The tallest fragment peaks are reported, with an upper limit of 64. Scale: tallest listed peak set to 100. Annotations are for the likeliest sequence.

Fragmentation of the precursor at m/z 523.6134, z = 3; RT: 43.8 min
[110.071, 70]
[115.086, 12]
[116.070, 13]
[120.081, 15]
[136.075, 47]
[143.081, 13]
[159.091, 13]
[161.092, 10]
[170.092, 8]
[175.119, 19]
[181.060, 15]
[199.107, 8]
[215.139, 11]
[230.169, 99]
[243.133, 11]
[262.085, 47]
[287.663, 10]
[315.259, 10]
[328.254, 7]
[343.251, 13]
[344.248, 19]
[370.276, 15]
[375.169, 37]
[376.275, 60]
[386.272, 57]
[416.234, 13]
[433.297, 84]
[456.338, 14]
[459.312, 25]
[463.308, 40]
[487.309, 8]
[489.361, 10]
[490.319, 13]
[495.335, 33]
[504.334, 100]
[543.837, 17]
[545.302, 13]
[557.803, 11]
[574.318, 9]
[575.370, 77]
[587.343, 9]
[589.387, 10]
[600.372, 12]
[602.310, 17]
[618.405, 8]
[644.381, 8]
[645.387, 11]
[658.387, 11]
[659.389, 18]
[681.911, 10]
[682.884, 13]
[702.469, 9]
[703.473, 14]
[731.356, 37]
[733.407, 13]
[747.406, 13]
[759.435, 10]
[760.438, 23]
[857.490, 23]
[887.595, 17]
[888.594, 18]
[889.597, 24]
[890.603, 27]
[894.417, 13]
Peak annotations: 376.275 = y1 | 433.297 = y2 | 504.334 = y3 | 575.370 = y4 | 262.085 = b2 | 375.169 = b3 | 487.309 = y3-NH3 | 120.081 = Imm-F | 230.169 = tag ion
Best match: NM(ox)LFSGTNIAAGK(tmt)
Certainty: 0.99
Alternatives: -
Error: -3.0 ppm | Explained intensity: 36% | Neutral mass: 1567.818 Da

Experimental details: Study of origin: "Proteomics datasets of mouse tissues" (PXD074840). Sample: Mus musculus. Sample details: strain: C57BL/6N; sex: male and female mixed in TMT set. The proteins had been digested by trypsin. Mass spectrometer: Orbitrap Exploris 240. Fragmentation method: HCD.